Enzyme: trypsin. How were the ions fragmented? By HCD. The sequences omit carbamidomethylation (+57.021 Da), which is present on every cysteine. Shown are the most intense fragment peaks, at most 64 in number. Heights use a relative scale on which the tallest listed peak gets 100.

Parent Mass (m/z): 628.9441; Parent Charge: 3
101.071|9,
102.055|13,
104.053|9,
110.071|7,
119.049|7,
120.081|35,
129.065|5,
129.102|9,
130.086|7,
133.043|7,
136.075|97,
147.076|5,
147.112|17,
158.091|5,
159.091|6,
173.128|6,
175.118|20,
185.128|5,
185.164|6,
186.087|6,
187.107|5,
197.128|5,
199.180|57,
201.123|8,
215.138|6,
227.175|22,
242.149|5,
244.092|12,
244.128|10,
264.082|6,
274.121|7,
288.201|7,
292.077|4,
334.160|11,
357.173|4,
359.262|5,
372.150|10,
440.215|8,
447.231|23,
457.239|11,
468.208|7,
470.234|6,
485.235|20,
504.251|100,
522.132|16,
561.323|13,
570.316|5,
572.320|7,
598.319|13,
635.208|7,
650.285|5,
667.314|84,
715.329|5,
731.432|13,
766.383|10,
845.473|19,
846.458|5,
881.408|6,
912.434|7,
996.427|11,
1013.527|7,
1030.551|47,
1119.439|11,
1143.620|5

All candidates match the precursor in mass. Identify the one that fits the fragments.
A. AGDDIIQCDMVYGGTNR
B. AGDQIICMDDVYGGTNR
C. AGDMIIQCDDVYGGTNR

Select B (AGDQIICMDDVYGGTNR).

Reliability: confident
Explained peaks: a2 at 101.07, immonium M at 104.05, b2 at 129.07, immonium C(cam) at 133.04, immonium Y at 136.08, y1-NH3 at 158.09, y1 at 175.12, int. II-CO at 199.18, int. II at 227.18, int. QI at 242.15, b3 at 244.09, int. CM-CO at 264.08, int. IC at 274.12, int. CM at 292.08, y6 2+ at 334.16, int. DQI at 357.17, b4 at 372.15, y4 at 447.23, a5 at 457.24, b5-NH3 at 468.21, b5 at 485.24, y5 at 504.25, int. CMDD at 522.13, b6 at 598.32, y6-NH3 at 650.29, y6 at 667.31, y7 at 766.38, y8 at 881.41, y9 at 996.43, b10 at 1119.44